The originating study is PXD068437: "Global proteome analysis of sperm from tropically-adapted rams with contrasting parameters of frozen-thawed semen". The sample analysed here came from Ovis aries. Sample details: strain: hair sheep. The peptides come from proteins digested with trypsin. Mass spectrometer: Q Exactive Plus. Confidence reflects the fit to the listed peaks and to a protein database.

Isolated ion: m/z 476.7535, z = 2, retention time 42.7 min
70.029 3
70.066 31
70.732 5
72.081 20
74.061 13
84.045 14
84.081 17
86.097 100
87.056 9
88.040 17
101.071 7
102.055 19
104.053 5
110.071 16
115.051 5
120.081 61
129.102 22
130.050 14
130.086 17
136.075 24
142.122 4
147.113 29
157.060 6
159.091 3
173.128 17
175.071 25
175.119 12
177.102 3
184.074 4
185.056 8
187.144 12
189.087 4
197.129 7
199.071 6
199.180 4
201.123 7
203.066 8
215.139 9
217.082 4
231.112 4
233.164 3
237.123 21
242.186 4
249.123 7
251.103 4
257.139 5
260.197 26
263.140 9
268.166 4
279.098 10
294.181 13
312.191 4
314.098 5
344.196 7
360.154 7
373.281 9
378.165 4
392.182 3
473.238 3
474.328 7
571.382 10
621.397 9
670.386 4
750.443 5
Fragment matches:
m/z 147.113: y1+ +K
m/z 260.197: y2+ +L
m/z 373.281: y3+ +I
m/z 474.328: y4+ +T
m/z 621.397: y5+ +F
m/z 750.443: y6+ +E
m/z 203.066: b2+ +DS
m/z 129.102: y1-H2O+
m/z 130.086: y1-NH3+
m/z 242.186: y2-H2O+
m/z 185.056: b2-H2O+
m/z 314.098: b3-H2O+
m/z 88.040: a1+
m/z 175.071: a2+
m/z 187.144: TI-CO internal
m/z 189.087: SE-CO internal
m/z 197.129: TI-H2O internal
m/z 199.071: SE-H2O internal
m/z 215.139: TI internal
m/z 217.082: SE internal
m/z 231.112: FT-H2O internal
m/z 249.123: FT internal
m/z 360.154: EFT-H2O internal
m/z 378.165: EFT internal
m/z 74.061: T immonium
m/z 84.045: E-H2O immonium
m/z 84.081: K-NH3 immonium
m/z 86.097: L/I immonium
m/z 102.055: E immonium
m/z 120.081: F immonium
ID: DSEFTILK (firm, 99%)
Modified residues: none; Explained intensity: 62%; Backbone bonds with an ion: 6 of 7; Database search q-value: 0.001; Residues the ladder does not order: D1-S2